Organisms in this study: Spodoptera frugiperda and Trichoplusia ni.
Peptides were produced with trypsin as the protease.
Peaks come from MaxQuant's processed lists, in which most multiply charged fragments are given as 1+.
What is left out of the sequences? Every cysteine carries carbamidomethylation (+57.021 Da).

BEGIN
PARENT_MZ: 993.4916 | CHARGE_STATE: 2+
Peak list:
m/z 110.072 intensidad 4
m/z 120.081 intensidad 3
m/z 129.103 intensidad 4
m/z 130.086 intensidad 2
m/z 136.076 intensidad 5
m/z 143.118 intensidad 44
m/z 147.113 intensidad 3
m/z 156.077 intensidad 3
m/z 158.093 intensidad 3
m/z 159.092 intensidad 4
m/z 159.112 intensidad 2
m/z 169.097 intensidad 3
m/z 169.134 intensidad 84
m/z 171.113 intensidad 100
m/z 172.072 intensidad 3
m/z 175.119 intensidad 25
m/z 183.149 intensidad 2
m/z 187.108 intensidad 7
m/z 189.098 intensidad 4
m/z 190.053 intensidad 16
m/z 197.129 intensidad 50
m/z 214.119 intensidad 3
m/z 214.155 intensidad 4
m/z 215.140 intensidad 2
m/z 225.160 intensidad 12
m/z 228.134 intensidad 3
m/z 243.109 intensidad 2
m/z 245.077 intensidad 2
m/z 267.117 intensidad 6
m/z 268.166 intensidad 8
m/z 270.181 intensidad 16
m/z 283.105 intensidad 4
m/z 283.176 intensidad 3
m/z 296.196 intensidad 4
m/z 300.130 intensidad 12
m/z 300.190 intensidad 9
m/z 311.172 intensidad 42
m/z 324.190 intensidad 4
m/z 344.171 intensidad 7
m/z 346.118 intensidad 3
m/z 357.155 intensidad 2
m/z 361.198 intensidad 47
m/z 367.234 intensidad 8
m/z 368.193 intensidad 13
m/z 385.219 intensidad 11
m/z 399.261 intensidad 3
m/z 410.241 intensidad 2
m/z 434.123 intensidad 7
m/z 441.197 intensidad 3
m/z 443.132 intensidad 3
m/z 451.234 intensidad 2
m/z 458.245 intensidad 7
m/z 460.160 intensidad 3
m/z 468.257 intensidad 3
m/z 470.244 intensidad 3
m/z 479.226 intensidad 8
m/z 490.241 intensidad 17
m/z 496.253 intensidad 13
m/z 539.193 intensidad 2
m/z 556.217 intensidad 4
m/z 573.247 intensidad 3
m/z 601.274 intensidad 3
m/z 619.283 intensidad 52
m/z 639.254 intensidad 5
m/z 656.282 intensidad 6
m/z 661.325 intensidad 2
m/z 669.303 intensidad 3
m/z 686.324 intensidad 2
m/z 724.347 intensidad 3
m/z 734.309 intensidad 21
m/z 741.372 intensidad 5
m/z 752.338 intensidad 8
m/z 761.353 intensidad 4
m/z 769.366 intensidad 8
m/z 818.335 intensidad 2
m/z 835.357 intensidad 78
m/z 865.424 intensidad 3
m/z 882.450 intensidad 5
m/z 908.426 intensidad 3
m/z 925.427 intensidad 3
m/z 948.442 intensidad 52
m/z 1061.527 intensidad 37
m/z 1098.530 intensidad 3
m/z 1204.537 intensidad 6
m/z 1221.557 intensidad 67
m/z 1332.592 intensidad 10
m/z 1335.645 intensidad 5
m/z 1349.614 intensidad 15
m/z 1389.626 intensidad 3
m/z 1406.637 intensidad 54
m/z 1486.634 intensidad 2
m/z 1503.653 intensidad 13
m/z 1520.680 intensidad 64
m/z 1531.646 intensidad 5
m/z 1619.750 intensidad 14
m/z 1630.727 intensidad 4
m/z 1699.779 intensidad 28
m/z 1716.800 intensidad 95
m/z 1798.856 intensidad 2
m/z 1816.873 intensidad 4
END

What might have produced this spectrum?
AVVPVNGQCLITDEEWR 99%

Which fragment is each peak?
b(2)+ = 171.113, y(14)+ = 1716.800, int(VP-CO) = 169.134, y(6)+ = 835.357, y(9)+ = 1221.557, y(12)+ = 1520.680, y(11)+ = 1406.637, y(4)+ = 619.283, y(7)+ = 948.442, int(VP) = 197.129, y(2)+ = 361.198, a(2)+ = 143.118, int(PVN) = 311.172, y(8)+ = 1061.527, y(14)-NH3+ = 1699.779, y(1)+ = 175.119, y(5)+ = 734.309, y(3)+ = 490.241, b(3)+ = 270.181, y(10)+ = 1349.614, y(13)+ = 1619.750, y(12)-NH3+ = 1503.653, int(PVNGQ) = 496.253, int(PVNG) = 368.193, int(NGQ) = 300.130, y(10)-NH3+ = 1332.592, b(4)+ = 367.234, y(2)-NH3+ = 344.171, int(PVNGQC) = 656.282, y(9)-NH3+ = 1204.537, int(VVP) = 296.196, Imm-W = 159.092, y(1)-NH3+ = 158.093, int(NG) = 172.072, int(NGQC) = 460.160, int(VN) = 214.119, y(4)-H2O+ = 601.274, int(GQC) = 346.118, y(15)-NH3+ = 1798.856, int(DE) = 245.077, y(6)-NH3+ = 818.335, int(IT) = 215.140, int(VPVN) = 410.241